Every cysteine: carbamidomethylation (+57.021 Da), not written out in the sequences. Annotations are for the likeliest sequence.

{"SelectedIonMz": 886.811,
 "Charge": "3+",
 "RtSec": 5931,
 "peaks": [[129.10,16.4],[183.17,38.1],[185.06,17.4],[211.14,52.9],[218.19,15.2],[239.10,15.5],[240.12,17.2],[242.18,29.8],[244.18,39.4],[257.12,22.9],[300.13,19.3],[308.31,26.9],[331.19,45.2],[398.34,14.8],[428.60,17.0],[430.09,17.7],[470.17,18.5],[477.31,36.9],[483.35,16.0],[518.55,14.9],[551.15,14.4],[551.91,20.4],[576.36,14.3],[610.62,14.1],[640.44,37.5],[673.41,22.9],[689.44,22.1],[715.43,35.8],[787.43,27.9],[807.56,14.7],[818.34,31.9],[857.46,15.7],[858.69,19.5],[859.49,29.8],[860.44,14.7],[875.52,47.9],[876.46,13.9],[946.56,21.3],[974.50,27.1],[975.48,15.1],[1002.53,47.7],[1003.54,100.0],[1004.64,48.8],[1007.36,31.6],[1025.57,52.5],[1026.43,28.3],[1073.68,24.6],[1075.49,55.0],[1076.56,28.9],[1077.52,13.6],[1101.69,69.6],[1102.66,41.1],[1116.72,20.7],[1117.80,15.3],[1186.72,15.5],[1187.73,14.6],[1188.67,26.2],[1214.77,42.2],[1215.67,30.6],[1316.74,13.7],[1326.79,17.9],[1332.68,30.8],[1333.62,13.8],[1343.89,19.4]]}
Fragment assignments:
y11	1003.54
b10	1025.57
y11 M+1	1004.64
y9	875.52
y5	477.31
b14^2	715.43
y8	818.34
b13	1332.68
b10 M+1	1026.43
y24^3	787.43
y7	689.44
y10	946.56
y12	1116.72
b3	300.13
b5 or b9^2	470.17
y14	1326.79
b2	185.06
y1-18	129.10
y5^2	239.10
y12 M+1	1117.80
y2	218.19
b8	807.56
y6	576.36
b12^2	610.62
y9 M+1	876.46
b13 M+1	1333.62
Match: LADAVAEHMSPPLPLIGAGELVSTAAK
How sure: 0.99
Runners-up: none
Mods: none
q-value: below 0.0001
From protein: Cystathionine beta-synthase (MSMEG_5270, A0R2X8)
Location: 401-427
Taxon: Mycolicibacterium smegmatis
Neutral mass: 2657.411 Da
Residues the ladder does not order: L1-A2, A4-H8, M9-S10, S23-A25, A26-K27

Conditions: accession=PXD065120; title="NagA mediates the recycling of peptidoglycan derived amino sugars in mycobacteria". Organism of origin: Mycolicibacterium smegmatis. The proteins underwent trypsin digestion. The measurements were made on Orbitrap Fusion. Fragment m/z values are accurate only to about 0.5.